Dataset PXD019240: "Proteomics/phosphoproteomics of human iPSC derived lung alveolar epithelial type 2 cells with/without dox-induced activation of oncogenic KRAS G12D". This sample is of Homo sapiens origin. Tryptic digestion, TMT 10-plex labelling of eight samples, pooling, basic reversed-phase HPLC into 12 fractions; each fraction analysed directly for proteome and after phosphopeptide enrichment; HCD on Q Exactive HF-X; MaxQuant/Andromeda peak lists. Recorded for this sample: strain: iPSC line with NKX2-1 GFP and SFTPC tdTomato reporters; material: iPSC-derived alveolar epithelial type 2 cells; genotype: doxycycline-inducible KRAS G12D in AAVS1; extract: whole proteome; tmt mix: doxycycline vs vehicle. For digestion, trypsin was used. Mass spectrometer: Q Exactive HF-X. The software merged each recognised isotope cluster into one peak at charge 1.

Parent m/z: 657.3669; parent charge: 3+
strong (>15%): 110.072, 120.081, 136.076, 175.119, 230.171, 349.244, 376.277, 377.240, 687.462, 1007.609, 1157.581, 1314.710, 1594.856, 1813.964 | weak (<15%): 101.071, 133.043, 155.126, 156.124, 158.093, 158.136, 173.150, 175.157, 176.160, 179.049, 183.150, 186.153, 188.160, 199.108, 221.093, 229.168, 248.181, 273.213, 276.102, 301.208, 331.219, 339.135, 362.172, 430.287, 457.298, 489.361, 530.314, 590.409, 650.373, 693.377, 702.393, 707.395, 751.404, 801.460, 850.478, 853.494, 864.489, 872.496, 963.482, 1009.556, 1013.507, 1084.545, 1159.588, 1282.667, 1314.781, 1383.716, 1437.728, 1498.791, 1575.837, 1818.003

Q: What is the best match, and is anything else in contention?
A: [+229.1629]-FPLTC[+57.0215]DGC[+57.0215]GK[+229.1629]K[+229.1629]
Posterior probability: 0.95

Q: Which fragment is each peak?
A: 120.081 [F immonium]; 133.043 [C(cam) immonium]; 230.171 [cleaved tag]; 349.244 [a1]; 376.277 [y1]; 377.240 [b1]; 963.482 [b6]; 1007.609 [y5]; 1282.667 [y7]; 1383.716 [y8]; 1575.837 [y10-H2O]

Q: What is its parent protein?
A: TNF receptor-associated factor 2 (TRAF2, Q12933), residues 185 to 195.

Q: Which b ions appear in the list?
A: b1 and b6.